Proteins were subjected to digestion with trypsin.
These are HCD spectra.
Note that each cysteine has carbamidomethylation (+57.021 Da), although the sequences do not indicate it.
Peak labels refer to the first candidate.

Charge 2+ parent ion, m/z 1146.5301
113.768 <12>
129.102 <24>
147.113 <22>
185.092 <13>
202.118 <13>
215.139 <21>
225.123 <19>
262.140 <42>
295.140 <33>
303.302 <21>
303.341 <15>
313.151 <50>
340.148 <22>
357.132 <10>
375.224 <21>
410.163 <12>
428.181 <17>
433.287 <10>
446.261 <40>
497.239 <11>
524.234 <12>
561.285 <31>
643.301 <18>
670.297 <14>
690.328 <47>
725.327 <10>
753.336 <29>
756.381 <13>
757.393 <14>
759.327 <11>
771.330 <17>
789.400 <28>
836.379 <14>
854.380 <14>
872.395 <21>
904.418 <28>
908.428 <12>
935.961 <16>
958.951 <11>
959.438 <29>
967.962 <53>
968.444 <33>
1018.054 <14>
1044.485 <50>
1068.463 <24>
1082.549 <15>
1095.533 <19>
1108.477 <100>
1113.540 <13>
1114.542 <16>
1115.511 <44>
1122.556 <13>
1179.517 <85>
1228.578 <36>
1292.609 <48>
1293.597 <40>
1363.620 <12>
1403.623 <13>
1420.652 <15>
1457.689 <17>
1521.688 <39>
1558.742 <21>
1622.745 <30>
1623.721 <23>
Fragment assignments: 147.113 [y1 +K], 262.140 [y2 +D], 375.224 [y3 +L], 446.261 [y4 +A], 561.285 [y5 +D], 690.328 [y6 +E], 789.400 [y7 +V], 904.418 [y8 +D], 1108.477 [y10 +GM(ox)], 1179.517 [y11 +A], 1292.609 [y12 +L], 1420.652 [y13 +Q], 1521.688 [y14 +T], 1622.745 [y15 +T], 967.962 [y18^2 +PSQ], 670.297 [b6], 872.395 [b8 +TT], 1113.540 [b10 +QL], 129.102 [y1-18], 1044.485 [y10-64], 1115.511 [y11-64], 1403.623 [y13-17], 958.951 [y18-18^2], 959.438 [y18-17^2], 225.123 [b2-18], 340.148 [b3-18], 524.234 [b5-18], 753.336 [b7-18], 854.380 [b8-18], 1095.533 [b10-18], 215.139 [a2], 185.092 [int. PS], 295.140 [int. PSQ-18], 313.151 [int. PSQ], 643.301 [int. PSQTTQ], 1114.542 [b10 isotope]
Candidate sequences:
- EIDPSQTTQLAGM(ox)DVEDALDK (prob. 0.99)
Modified residues: oxidation on M13
Formula: C94H154N24O40S
Calculated monoisotopic mass: 2291.0475 Da
Precursor error: -0.8 ppm
Backbone bonds with an ion: 15 of 20
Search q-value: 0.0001
Neutral mass: 2291.046 Da